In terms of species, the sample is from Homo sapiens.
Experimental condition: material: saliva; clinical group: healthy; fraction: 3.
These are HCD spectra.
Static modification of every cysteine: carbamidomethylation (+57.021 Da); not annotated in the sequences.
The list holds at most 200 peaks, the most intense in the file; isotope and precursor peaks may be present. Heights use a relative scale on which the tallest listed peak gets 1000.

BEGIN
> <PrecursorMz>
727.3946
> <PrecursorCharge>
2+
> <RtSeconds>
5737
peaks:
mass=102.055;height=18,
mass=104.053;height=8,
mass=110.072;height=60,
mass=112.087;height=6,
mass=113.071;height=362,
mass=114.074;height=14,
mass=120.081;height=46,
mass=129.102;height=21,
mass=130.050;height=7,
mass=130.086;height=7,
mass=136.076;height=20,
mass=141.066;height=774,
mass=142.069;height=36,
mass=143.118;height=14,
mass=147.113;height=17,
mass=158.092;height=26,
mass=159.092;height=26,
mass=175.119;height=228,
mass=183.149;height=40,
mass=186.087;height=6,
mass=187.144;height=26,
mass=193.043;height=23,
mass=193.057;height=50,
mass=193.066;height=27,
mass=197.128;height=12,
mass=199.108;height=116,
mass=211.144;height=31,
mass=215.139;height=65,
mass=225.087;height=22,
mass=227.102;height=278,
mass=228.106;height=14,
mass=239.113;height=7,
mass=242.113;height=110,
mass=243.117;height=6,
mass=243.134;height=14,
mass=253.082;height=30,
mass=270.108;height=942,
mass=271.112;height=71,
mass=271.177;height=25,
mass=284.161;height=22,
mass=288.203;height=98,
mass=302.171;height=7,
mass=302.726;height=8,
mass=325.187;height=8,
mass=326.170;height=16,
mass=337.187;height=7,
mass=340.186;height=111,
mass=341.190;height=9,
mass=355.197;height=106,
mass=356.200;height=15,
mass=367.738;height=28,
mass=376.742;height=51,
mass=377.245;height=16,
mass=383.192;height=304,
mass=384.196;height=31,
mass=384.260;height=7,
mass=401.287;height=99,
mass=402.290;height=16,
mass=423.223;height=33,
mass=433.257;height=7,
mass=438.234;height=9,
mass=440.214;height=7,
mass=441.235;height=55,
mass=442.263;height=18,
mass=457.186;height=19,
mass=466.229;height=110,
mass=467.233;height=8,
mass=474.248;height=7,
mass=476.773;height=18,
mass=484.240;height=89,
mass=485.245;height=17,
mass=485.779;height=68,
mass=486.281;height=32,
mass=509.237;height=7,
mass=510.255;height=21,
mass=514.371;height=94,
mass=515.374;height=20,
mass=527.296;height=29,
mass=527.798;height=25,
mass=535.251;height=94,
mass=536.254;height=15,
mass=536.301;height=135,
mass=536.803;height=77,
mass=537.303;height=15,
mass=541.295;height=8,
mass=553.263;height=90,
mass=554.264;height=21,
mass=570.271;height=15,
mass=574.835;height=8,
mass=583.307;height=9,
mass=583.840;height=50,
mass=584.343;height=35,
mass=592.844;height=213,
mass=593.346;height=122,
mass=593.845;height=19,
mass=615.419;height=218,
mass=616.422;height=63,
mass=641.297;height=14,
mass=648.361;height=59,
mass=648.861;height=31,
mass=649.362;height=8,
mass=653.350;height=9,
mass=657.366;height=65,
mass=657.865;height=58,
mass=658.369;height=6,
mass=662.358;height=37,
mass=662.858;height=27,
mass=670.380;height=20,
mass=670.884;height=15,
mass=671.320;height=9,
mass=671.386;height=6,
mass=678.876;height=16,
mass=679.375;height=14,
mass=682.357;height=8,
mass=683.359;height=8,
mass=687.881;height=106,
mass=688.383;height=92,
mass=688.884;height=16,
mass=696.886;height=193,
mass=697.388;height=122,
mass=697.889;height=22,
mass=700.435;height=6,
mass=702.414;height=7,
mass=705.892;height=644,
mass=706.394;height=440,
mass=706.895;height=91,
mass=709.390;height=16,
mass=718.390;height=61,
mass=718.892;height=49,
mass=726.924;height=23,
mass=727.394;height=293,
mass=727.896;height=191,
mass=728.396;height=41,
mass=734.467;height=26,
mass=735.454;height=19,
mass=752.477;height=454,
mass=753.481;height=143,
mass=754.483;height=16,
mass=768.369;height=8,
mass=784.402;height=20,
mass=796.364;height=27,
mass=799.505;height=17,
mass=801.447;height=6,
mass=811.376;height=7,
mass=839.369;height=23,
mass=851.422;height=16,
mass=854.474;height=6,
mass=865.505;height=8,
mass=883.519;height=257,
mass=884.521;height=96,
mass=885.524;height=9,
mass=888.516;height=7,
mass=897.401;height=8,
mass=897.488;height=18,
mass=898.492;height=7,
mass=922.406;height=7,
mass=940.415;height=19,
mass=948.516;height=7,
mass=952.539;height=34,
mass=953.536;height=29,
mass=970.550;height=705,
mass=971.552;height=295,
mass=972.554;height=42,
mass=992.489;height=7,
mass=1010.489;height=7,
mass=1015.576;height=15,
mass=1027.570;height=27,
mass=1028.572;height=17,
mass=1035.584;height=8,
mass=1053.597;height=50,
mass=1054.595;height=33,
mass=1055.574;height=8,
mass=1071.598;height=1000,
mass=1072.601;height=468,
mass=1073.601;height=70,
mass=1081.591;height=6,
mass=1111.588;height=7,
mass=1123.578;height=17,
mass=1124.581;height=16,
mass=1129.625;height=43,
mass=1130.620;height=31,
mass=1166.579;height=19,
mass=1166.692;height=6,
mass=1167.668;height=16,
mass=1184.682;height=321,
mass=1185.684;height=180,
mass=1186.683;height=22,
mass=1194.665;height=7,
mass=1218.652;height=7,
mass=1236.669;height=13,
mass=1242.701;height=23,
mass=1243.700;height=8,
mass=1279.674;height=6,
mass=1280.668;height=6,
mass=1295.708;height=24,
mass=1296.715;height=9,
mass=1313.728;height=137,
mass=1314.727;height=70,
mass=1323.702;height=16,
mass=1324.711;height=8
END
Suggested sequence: [Carbamyl]-PELTSMHTLLLR
Reliability: 0.99
Explained intensity: 74%
Species: Homo sapiens
Observed mass: 1452.775 Da
Peaks accounted for:
y_1+ 175.119
y_2+ 288.203
y_3+ 401.287
y_4+ 514.371
y_5+ 615.419
y_6+ 752.477
y_6++ 376.742
y_7+ 883.519
y_7++ 442.263
y_8+ 970.550
y_8++ 485.779
y_9+ 1071.598
y_9++ 536.301
y_10+ 1184.682
y_10++ 592.844
y_11+ 1313.728
y_11++ 657.366
b_1+ 141.066
b_2+ 270.108
b_3+ 383.192
b_4+ 484.240
b_7+ 839.369
b_8+ 940.415
b_10+ 1166.579
b_11+ 1279.674
y_1-NH3+ 158.092
y_2-NH3+ 271.177
y_3-NH3+ 384.260
y_6-H2O+ 734.467
y_6-NH3+ 735.454
y_6-H2O++ 367.738
y_7-H2O+ 865.505
y_7-H2O++ 433.257
y_8-H2O+ 952.539
y_8-H2O++ 476.773
y_9-H2O+ 1053.597
y_9-H2O++ 527.296
y_10-H2O++ 583.840
y_11-H2O+ 1295.708
y_11-H2O++ 648.361
b_4-H2O+ 466.229
b_5-H2O+ 553.263
b_8-H2O+ 922.406
a_1+ 113.071
a_2+ 242.113
a_3+ 355.197
a_7+ 811.376
precursor-H2O++ 718.390
precursor++ 727.394
internal LT-CO 187.144
internal LT-H2O 197.128
internal LT 215.139
internal HT 239.113
internal EL 243.134
internal LTS-H2O 284.161
internal LTS 302.171
internal TSMH 457.186
imm(E) 102.055
imm(M) 104.053
imm(H) 110.072
imm(R-NH3) 112.087
a_1+ isotope 114.074
b_1+ isotope 142.069
a_2+ isotope 243.117
b_2+ isotope 271.112
a_3+ isotope 356.200
y_6++ isotope 377.245
b_3+ isotope 384.196
y_3+ isotope 402.290
b_4-H2O+ isotope 467.233
b_4+ isotope 485.245
y_8++ isotope 486.281
y_4+ isotope 515.374
y_9-H2O++ isotope 527.798
y_9++ isotope 536.803
y_9++ 2nd isotope 537.303
b_5-H2O+ isotope 554.264
y_10-H2O++ isotope 584.343
y_10++ isotope 593.346
y_10++ 2nd isotope 593.845
y_5+ isotope 616.422
y_11-H2O++ isotope 648.861
y_11-H2O++ 2nd isotope 649.362
y_11++ isotope 657.865
y_11++ 2nd isotope 658.369
precursor-H2O++ isotope 718.892
precursor++ isotope 727.896
precursor++ 2nd isotope 728.396
y_6+ isotope 753.481
y_6+ 2nd isotope 754.483
y_7+ isotope 884.521
y_7+ 2nd isotope 885.524
y_8-H2O+ isotope 953.536
y_8+ isotope 971.552
y_8+ 2nd isotope 972.554
y_9-H2O+ isotope 1054.595
y_9+ isotope 1072.601
y_9+ 2nd isotope 1073.601
y_10+ isotope 1185.684
y_10+ 2nd isotope 1186.683
b_11+ isotope 1280.668
y_11-H2O+ isotope 1296.715
y_11+ isotope 1314.727